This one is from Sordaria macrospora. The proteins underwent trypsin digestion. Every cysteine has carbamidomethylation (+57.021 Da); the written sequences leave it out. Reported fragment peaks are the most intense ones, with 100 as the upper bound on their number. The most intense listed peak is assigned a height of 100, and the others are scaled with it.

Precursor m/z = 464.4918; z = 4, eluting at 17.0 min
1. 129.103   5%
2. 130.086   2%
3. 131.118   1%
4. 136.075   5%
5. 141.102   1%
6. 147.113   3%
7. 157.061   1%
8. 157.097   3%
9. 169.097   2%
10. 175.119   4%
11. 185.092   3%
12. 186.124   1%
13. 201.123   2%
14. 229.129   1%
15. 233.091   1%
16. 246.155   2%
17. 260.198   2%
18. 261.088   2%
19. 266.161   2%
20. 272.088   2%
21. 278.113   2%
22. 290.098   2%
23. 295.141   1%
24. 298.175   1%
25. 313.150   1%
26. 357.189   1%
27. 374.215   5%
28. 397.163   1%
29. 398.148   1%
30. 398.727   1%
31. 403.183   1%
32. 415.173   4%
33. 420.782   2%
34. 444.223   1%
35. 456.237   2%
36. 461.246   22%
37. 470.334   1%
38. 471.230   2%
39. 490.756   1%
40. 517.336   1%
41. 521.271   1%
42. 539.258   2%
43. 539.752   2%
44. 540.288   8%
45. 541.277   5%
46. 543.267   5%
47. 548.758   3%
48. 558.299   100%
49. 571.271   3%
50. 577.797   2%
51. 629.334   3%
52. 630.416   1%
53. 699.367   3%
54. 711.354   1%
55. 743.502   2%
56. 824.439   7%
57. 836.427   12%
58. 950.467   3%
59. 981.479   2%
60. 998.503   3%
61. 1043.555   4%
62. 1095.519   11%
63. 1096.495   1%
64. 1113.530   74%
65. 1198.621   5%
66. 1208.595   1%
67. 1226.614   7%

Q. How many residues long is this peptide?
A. Residue count: 17.

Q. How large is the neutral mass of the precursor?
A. That works out to 1853.938 Da: (m/z − 1.00728) × 4.

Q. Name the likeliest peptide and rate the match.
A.
1) YNHKPALSSDIAPSQAR (0.99)

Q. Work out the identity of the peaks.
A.
| m/z | ion |
|---|---|
| 136.075 | Y immonium |
| 141.102 | int(PA-CO) |
| 169.097 | int(PA) |
| 175.119 | y_1 |
| 201.123 | int(LS) |
| 229.129 | y_2-NH3 |
| 246.155 | y_2 |
| 261.088 | b_2-NH3 |
| 266.161 | int(HK) |
| 272.088 | int(SSD-H2O) |
| 278.113 | b_2 |
| 290.098 | int(SSD) |
| 295.141 | int(PSQ-H2O) |
| 313.150 | int(PSQ) |
| 357.189 | y_3-NH3 |
| 374.215 | y_3 |
| 397.163 | b_3-H2O |
| 398.148 | b_3-NH3 |
| 403.183 | int(LSSD) |
| 415.173 | b_3 |
| 444.223 | y_4-NH3 |
| 456.237 | b_8++ |
| 461.246 | y_4 |
| 540.288 | y_5-H2O |
| 541.277 | y_5-NH3 |
| 543.267 | b_4 |
| 548.758 | b_10-NH3++ |
| 558.299 | y_5 |
| 571.271 | int(PALSSD) |
| 629.334 | y_6 |
| 711.354 | b_6 |
| 824.439 | b_7 |
| 981.479 | b_9-NH3 |
| 998.503 | b_9 |
| 1095.519 | b_10-H2O |
| 1096.495 | b_10-NH3 |
| 1113.530 | b_10 |
| 1198.621 | a_11 |
| 1208.595 | b_11-H2O |
| 1226.614 | b_11 |
Looks chimeric with: SPIIKELK [z=2] - y_1 147.113, b_2 185.092, y_2 260.198, b_3 298.175, y_4 517.336, y_5 630.416, y_6 743.502